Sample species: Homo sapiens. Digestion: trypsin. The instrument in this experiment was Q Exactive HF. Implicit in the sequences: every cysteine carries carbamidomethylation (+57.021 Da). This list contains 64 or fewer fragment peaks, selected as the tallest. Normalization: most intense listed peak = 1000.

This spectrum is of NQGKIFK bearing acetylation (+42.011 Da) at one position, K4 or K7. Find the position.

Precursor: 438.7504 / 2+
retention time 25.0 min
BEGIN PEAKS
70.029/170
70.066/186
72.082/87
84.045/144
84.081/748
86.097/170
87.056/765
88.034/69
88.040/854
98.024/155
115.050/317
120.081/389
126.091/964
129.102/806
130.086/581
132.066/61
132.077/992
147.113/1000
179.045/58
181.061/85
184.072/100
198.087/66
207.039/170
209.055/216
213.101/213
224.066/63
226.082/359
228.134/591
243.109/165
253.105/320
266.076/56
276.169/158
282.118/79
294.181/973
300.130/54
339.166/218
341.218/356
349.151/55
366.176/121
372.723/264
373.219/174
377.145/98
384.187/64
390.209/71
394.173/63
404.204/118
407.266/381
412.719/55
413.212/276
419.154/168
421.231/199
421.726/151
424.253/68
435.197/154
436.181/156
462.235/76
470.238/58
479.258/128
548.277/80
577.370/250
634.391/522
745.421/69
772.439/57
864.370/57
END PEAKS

What is seen for y1 at 147.113, y2 at 294.181 and y3 at 407.266 fits K4 and does not fit K7. The modification is assigned to K4: NQGK(+42.01)IFK.

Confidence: near certain, 99%
Identified fragments: y1 (147.113), y2 (294.181), y3 (407.266), y4 (577.370), y5 (634.391), b2 (243.109), b3 (300.130), b4 (470.238), y1-H2O (129.102), y1-NH3 (130.086), y2-H2O (276.169), y6-NH3 (745.421), y6-NH3^2+ (373.219), b2-NH3 (226.082), b3-H2O (282.118), a1 (87.056), GK(+42.01)I internal (341.218), imm. Q-NH3 (84.045), imm. K-NH3 (84.081), imm. L/I (86.097), imm. F (120.081), imm. K(ac)-NH3 (126.091)